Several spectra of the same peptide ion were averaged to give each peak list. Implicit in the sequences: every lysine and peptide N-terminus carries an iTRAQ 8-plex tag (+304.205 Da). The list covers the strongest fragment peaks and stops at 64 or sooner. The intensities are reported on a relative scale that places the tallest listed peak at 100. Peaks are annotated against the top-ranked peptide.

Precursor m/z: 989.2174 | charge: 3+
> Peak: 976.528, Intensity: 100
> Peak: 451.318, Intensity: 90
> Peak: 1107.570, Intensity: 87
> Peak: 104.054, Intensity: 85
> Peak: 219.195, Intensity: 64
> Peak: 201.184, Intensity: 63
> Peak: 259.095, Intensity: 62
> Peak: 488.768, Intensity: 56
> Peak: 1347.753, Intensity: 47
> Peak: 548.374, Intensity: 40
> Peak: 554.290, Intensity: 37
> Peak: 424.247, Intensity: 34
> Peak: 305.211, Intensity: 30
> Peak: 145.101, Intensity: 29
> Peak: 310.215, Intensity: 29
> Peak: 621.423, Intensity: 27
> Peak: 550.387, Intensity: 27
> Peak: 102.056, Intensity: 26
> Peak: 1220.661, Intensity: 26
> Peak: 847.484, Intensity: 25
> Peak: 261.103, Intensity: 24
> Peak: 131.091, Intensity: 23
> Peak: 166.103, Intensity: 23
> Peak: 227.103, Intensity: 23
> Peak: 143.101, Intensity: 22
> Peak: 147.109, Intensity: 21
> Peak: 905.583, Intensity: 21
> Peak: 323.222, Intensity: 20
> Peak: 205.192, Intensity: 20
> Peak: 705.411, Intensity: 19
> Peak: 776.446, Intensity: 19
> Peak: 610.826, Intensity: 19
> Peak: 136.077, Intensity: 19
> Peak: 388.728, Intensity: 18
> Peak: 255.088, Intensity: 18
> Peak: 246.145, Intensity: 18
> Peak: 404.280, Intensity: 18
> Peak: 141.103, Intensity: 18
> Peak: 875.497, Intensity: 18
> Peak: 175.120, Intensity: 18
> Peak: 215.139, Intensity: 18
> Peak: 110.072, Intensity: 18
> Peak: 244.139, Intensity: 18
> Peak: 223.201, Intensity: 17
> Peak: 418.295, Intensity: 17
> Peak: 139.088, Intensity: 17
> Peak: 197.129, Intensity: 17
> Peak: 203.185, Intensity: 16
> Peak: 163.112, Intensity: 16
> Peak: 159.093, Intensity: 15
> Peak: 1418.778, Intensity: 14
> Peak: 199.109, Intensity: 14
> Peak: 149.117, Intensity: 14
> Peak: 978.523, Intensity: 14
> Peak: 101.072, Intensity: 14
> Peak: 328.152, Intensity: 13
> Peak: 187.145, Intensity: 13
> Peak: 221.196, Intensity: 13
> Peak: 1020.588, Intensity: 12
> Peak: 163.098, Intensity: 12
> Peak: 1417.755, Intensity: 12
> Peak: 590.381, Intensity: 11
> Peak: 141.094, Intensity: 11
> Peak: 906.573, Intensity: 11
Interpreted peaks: Imm-Q at 101.072; Imm-E at 102.056; Imm-M at 104.054; whole tag at 305.211; PET internal at 328.152; y(1) at 451.318; y(2) at 550.387; b(3) at 590.381; y(3) at 621.423; b(4) at 705.411; b(5) at 776.446; b(6) at 847.484; y(6) at 905.583; y(6) M+1 at 906.573; b(7) at 976.528; y(7) at 1020.588; b(8) at 1107.570; b(9) at 1220.661; y(10) at 1347.753; y(11) at 1418.778
Hits: {"TAIDAAEMILTLAPETN[+0.9840]GQVAVK": 0.99}
Modifications: deamidation on N17 | Elemental formula: C116[13C]14H221N31[15N]2O42S | Calculated monoisotopic mass: 2964.6303 Da | Share of listed intensity explained: 41% | Protein: Respiratory nitrate reductase 1 alpha chain (narG, P09152) | Organism: Escherichia coli | Order taken from the database: T1-I3, L10-L12, P14-T16, G18-V20

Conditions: Taxon: Escherichia coli. Frag. method: HCD.